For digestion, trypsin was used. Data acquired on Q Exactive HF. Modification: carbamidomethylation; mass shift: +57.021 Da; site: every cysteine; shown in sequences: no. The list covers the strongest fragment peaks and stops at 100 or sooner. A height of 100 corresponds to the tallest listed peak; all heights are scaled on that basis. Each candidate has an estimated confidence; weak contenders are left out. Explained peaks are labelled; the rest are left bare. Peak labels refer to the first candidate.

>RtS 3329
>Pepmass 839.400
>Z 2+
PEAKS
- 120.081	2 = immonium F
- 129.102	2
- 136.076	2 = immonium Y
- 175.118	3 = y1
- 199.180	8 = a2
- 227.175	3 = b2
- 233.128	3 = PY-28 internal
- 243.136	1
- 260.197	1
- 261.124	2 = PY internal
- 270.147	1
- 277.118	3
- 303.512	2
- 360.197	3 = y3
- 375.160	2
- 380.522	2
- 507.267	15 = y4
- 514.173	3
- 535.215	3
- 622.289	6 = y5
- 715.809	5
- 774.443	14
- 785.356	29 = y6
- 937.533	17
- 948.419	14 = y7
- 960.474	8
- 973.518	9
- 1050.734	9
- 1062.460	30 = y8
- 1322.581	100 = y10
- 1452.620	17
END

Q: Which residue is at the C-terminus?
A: R, that is, arginine.

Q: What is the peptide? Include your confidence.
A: LIEPYNYYDFGQR
Match confidence: 0.99

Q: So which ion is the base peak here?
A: The peak at m/z 1322.581 is assigned to y10, which represents the last 10 residues (PYNYYDFGQR), charge 1+.

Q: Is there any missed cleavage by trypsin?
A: Zero.

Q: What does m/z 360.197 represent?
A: m/z 360.197: y3, the last 3 residues (GQR), charge 1+.

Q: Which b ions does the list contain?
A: b2.